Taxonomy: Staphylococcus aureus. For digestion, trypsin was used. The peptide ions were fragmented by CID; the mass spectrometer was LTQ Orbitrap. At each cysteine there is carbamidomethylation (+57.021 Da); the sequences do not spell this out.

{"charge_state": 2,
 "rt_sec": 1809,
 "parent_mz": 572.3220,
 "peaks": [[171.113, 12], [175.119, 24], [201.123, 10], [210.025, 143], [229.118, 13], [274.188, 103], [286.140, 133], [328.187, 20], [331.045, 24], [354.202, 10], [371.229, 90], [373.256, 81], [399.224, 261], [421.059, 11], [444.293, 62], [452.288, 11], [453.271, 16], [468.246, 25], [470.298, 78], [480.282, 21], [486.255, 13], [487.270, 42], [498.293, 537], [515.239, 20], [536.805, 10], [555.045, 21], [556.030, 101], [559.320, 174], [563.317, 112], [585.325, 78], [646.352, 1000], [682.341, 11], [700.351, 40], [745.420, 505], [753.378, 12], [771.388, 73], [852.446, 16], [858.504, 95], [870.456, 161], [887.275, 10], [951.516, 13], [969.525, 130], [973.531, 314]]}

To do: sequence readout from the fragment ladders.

The precursor sits at m/z 572.3220 with charge 2+, so the neutral mass is 1142.629 Da.

y series, reading in from the C-terminus, initial value water plus a proton (19.018):
y1 175.119: +156.101 = R
y2 274.188: +99.069 = V
y3 373.256: +99.068 = V
y4 444.293: +71.037 = A
y5 559.320: +115.027 = D
y6 646.352: +87.032 = S
y7 745.420: +99.068 = V
y8 858.504: +113.084 = L/I
y9 973.531: +115.027 = D
MH+ minus the last y ion: 170.11 = a gap that could be A + V, or G + L/I

b ions, from the N-terminus, starting at a proton (1.007):
b2 171.113: +170.106 = a gap that could be A + V, or G + L/I
b3 286.140: +115.027 = D
b4 399.224: +113.084 = L/I
b5 498.293: +99.069 = V
b6 585.325: +87.032 = S
b7 700.351: +115.026 = D
b8 771.388: +71.037 = A
b9 870.456: +99.068 = V
b10 969.525: +99.069 = V
(MH+ - H2O) less the final b ion: 156.10 = R

Together the steps give (170.106 Da)DLVSDAVVR, with each open stretch written as its mass. Leu and Ile weigh the same, so both are written L.

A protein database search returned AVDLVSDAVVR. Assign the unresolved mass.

AV weighs 170.106, for the gap of 170.106.
Whole peptide: calculated 1142.630 Da, measured 1142.629.

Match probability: 99%
Interpreted peaks:
* 175.119 = y1
* 274.188 = y2
* 373.256 = y3
* 444.293 = y4
* 559.320 = y5
* 646.352 = y6
* 745.420 = y7
* 858.504 = y8
* 973.531 = y9
* 487.270 = y9²⁺
* 536.805 = y10²⁺
* 171.113 = b2
* 286.140 = b3
* 399.224 = b4
* 498.293 = b5
* 585.325 = b6
* 700.351 = b7
* 771.388 = b8
* 870.456 = b9
* 969.525 = b10
* 480.282 = b5-H2O
* 682.341 = b7-H2O
* 753.378 = b8-H2O
* 852.446 = b9-H2O
* 951.516 = b10-H2O
* 371.229 = a4
* 470.298 = a5
* 563.317 = precursor-H2O²⁺
* 201.123 = internal DL-CO
* 229.118 = internal DL
* 328.187 = internal VDL